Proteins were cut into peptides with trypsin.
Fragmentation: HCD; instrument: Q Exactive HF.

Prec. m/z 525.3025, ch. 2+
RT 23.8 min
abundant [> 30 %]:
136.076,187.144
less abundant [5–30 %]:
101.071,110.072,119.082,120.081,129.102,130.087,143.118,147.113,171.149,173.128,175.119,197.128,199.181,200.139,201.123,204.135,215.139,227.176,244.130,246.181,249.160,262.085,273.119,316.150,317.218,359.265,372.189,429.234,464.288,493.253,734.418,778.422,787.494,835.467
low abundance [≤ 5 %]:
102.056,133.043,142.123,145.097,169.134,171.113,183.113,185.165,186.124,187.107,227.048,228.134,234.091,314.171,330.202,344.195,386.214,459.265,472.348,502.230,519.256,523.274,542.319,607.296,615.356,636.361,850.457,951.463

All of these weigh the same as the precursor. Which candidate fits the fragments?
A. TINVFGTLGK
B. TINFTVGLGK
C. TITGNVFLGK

C fits best. Count of matched b and y ions: 5 for A, 5 for B and 7 for C.

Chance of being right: 0.99
Assignments: 147.11 y1 | 204.14 y2 | 317.22 y3 | 464.29 y4 | 734.42 y7 | 835.47 y8 | 215.14 b2 | 129.10 y1-H2O | 130.09 y1-NH3 | 186.12 y2-H2O | 187.11 y2-NH3 | 197.13 b2-H2O | 187.14 a2 | 273.12 int(TGN) | 372.19 int(TGNV) | 120.08 immonium F